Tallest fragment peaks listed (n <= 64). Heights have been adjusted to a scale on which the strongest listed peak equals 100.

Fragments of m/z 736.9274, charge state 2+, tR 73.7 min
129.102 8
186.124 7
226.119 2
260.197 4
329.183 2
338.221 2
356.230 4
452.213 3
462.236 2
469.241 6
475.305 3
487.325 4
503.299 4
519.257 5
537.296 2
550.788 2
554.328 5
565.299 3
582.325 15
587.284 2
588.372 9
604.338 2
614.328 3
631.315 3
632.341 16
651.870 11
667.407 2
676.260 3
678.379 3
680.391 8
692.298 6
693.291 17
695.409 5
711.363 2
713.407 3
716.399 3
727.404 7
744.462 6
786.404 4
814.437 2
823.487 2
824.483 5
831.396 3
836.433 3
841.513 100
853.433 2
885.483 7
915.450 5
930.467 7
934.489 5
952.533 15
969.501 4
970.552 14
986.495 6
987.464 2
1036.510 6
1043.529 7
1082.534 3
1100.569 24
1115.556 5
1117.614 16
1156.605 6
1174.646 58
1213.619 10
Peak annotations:
m/z 260.197: y2 +LK
m/z 487.325: y4 +NI
m/z 588.372: y5 +T
m/z 744.462: y7 +GV
m/z 841.513: y8 +P
m/z 970.552: y9 +E
m/z 1117.614: y10 +F
m/z 1174.646: y11 +G
m/z 651.870: y12^2 +K
m/z 680.391: y13^2 +G
m/z 356.230: b4
m/z 503.299: b5 +F
m/z 632.341: b6 +E
m/z 786.404: b8 +PG
m/z 885.483: b9 +V
m/z 1100.569: b11 +TN
m/z 550.788: b11^2
m/z 129.102: y1-H2O
m/z 824.483: y8-NH3
m/z 952.533: y9-H2O
m/z 338.221: b4-H2O
m/z 614.328: b6-H2O
m/z 969.501: b10-NH3
m/z 475.305: a5
m/z 186.124: internal GK
m/z 329.183: internal TNI
m/z 462.236: internal KGFE
m/z 469.241: internal PGVTN
m/z 582.325: internal PGVTNI
Suggested sequence: IGKGFEPGVTNILK [firm]
Formula: C68H113N17O19; Share of listed intensity explained: 70%; Backbone bonds with an ion: 12 of 13; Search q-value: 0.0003; Species: Mus musculus; Neutral mass: 1471.840 Da

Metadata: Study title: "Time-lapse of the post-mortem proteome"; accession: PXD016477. Taxonomy: Mus musculus. Experimental condition: strain: CBB6F1; material: mandible (dentary); genotype: wild type; treatment: post-mortem at 21 °C; time: 24 h post-mortem. The protease here was trypsin. Acquisition instrument: Q Exactive.